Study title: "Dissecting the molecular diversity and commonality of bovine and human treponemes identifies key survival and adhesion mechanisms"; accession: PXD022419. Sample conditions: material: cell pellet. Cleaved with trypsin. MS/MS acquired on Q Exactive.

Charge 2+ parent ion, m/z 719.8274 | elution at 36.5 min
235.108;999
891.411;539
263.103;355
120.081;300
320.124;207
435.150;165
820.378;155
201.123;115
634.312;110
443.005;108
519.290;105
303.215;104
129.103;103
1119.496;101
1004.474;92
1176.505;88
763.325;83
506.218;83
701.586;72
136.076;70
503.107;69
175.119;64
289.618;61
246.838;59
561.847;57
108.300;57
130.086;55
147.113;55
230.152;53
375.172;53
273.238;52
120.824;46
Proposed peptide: DFGDIAADDTDRK [almost certain]
Mods: none
Chemical formula: C59H91N17O25
Error: +2.1 ppm
Intensity explained: 71%
Backbone bonds with an ion: 10 of 12
From protein: C4-type zinc finger protein, DksA/TraR family (FUT82_03930, A0A0B7GXE2)
Protein positions: 42-54
Observed mass: 1437.640 Da
Residues the ladder does not order: D1-F2, T10-D11
Ion assignments:
235.108  a2
891.411  y8
263.103  b2
120.081  imm(F)
320.124  b3
435.150  b4
820.378  y7
634.312  y5
519.290  y4
303.215  y2
129.103  y1-H2O
130.086  y1-NH3
147.113  y1
375.172  y6^2